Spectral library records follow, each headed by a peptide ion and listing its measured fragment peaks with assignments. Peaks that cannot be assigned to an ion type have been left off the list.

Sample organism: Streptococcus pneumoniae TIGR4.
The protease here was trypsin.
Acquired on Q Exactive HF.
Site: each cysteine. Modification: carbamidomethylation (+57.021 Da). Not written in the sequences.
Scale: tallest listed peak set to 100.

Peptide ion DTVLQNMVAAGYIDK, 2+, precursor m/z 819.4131
129.101|33(y1-H2O) 136.076|21(imm Y) 147.112|37(y1)
199.072|42(b2-H2O) 217.083|47(b2) 242.151|30(internal LQ)
262.139|40(y2) 298.140|100(b3-H2O) 316.154|37(b3)
375.223|30(y3) 595.313|40(y5) 666.341|30(y6)
737.381|54(y7) 836.442|38(y8) 967.472|26(y9)
1081.540|35(y10)
How sure: 99%